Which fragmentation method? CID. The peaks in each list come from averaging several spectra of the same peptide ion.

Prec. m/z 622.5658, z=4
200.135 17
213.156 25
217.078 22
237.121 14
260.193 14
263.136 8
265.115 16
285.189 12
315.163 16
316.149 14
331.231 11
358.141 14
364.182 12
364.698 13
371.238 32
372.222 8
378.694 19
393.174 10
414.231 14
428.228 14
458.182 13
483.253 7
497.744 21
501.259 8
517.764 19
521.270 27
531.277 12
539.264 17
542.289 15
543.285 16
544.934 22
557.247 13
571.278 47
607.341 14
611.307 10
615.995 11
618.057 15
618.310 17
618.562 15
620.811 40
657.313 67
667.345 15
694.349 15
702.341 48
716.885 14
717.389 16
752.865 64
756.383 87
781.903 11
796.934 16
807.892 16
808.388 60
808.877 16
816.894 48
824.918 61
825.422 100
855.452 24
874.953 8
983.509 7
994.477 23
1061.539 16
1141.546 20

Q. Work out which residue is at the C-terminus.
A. Arginine, symbol R.

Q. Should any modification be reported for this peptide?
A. None to report.

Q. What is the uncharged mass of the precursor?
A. 2486.234 Da, calculated as (m/z − 1.00728) × 4.

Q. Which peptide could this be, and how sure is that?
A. AKDGGLDVVQTYVFWNGHEPVR (confidence 99%)

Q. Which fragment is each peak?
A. 200.14 = b2, 237.12 = internal TY-CO, 263.14 = b6-NH3(2+), 265.12 = internal TY, 315.16 = b3, 364.18 = internal TYV, 371.24 = y3, 378.69 = b8(2+), 393.17 = internal QTY, 428.23 = b9(2+), 483.25 = y4-NH3, 497.74 = y8(2+), 542.29 = b6, 544.93 = y13(3+), 571.28 = y9(2+), 618.06 = p-H2O(4+), 618.31 = p-NH3(4+), 618.56 = p-NH3(4+) 13C, 620.81 = y10(2+), 657.31 = b7, 694.35 = y6, 702.34 = y11(2+), 752.87 = y12(2+), 756.38 = b8, 807.89 = y13-H2O(2+), 808.39 = y7, 816.89 = y13(2+), 855.45 = b9, 983.51 = b10, 994.48 = y8, 1141.55 = y9

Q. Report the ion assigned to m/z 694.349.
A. m/z 694.349 is y6: the last 6 residues (GHEPVR), charge 1+.

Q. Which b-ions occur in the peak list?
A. b2, b3, b6, b7, b8, b9 and b10.

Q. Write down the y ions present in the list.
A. y3, y6, y7, y8, y9, y10, y11, y12 and y13.